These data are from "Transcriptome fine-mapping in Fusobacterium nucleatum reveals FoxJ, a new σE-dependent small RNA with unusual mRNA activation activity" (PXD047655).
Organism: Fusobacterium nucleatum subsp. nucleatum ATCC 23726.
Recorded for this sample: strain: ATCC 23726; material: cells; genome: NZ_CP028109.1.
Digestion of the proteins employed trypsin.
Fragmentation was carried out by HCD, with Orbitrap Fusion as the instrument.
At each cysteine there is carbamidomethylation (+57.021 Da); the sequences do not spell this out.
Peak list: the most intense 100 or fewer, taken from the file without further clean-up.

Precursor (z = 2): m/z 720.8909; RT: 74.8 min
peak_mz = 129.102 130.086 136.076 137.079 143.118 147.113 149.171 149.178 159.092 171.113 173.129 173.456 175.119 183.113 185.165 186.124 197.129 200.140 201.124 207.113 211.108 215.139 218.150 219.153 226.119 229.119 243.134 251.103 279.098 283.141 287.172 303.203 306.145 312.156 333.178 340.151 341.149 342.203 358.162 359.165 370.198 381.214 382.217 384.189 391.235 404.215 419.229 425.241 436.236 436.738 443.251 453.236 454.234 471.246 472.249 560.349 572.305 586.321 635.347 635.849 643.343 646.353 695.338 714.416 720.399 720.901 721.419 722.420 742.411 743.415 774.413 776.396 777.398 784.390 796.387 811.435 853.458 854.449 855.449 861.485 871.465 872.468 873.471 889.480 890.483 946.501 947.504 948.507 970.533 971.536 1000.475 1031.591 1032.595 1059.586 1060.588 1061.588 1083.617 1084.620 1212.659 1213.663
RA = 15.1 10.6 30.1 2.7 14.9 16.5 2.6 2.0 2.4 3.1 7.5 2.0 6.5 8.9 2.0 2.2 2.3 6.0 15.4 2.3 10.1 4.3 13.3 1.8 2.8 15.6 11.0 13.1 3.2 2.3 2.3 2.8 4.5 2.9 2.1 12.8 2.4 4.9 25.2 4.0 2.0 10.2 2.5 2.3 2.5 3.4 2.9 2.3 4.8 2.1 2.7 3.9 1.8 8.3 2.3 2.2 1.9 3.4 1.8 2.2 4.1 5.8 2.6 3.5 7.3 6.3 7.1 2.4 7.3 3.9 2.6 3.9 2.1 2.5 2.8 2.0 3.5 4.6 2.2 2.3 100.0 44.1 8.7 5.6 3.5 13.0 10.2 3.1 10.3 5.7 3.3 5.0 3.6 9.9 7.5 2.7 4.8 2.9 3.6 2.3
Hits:
#1 EVELVPQGTLAER: high
Modifications: none
Monoisotopic mass: 1439.7620 Da
Cleavages seen: 7 of 12
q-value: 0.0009
Protein: 3-oxoacid CoA-transferase, A subunit (ctfA, D5RCS0)
Protein's organism: Fusobacterium nucleatum
Precursor neutral mass: 1439.767 Da
Termini: one end was not made by the enzyme
Residues the ladder does not order: E1-V2, G8-E12
Peak annotations:
  175.119 y1
  646.353 y6
  774.413 y7
  871.465 y8
  436.236 y8++
  970.533 y9
  1083.617 y10
  1212.659 y11
  229.119 b2
  358.162 b3
  471.246 b4
  572.305 y5-NH3
  853.458 y8-H2O
  211.108 b2-H2O
  340.151 b3-H2O
  453.236 b4-H2O
  201.124 a2
  443.251 a4
  197.129 int VP
  215.139 int TL
  226.119 int PQ
  243.134 int EL
  283.141 int PQG
  342.203 int VEL
  384.189 int PQGT
  359.165 b3 isotope
  436.738 y8++ isotope
  472.249 b4 isotope
  872.468 y8 isotope
  873.471 y8 2nd isotope
  971.536 y9 isotope
  1084.620 y10 isotope
  1213.663 y11 isotope